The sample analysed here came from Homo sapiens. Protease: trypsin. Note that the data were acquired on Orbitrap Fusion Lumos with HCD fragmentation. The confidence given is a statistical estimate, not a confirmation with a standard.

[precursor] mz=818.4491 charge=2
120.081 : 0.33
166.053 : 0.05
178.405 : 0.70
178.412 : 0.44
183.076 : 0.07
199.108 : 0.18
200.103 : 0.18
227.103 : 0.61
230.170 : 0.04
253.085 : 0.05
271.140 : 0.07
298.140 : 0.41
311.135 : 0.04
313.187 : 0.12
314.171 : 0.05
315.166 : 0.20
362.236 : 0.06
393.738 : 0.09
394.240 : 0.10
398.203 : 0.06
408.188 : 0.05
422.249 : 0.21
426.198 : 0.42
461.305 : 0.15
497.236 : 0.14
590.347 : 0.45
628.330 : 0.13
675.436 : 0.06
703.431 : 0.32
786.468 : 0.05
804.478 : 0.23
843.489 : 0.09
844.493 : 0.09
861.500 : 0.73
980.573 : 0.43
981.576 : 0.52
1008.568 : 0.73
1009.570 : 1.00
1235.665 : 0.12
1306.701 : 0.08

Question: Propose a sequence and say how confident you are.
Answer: (tmtpro)-GVEITGFPEAQAL 99%

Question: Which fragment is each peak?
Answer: 628.330 [y6]; 362.236 [b1]; 461.305 [b2]; 590.347 [b3]; 703.431 [b4]; 804.478 [b5]; 861.500 [b6]; 1008.568 [b7]; 313.187 [y3-H2O]; 314.171 [y3-NH3]; 786.468 [b5-H2O]; 843.489 [b6-H2O]; 675.436 [a4]; 980.573 [a7]; 271.140 [AQA internal]; 298.140 [PEA internal]; 426.198 [PEAQ internal]; 497.236 [PEAQA internal]; 120.081 [imm. F]; 844.493 [b6-H2O isotope]; 981.576 [a7 isotope]

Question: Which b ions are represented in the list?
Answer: b1, b2, b3, b4, b5, b6 and b7.

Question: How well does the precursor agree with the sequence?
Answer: Calc. m/z 818.4493, error -0.2 ppm.